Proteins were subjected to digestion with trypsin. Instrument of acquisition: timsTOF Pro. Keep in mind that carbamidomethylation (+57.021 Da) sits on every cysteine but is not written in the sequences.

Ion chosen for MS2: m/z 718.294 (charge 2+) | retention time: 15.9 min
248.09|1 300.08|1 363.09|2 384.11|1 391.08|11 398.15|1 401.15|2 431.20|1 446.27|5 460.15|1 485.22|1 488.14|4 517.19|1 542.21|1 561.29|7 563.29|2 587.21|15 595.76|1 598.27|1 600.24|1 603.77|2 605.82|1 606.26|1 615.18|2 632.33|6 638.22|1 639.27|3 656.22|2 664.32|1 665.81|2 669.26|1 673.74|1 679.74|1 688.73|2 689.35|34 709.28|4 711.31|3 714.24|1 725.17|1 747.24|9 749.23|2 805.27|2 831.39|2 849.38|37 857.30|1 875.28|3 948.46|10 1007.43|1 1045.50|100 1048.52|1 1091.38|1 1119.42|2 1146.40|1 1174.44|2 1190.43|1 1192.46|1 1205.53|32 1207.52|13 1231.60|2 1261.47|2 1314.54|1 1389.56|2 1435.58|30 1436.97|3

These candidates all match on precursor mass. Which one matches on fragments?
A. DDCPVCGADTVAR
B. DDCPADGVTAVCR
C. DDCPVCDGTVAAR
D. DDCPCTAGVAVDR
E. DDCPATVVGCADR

DDCPVCGADTVAR, choice A.

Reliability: 0.99
Annotation: y4 446.27, y5 561.29, y6 632.33, y7 689.35, y8 849.38, y9 948.46, y10 1045.50, y11 1205.53, b3 391.08, b4 488.14, b5 587.21, b6 747.24, b8 875.28, b10 1091.38, b11 1190.43, b12 1261.47, y8-H2O 831.39, b8-H2O 857.30, a3 363.09, parent-H2O²⁺ 709.28, parent 1435.58, int(PVCGA) 485.22, int(CPVC) 517.19, int(PVCGAD) 600.24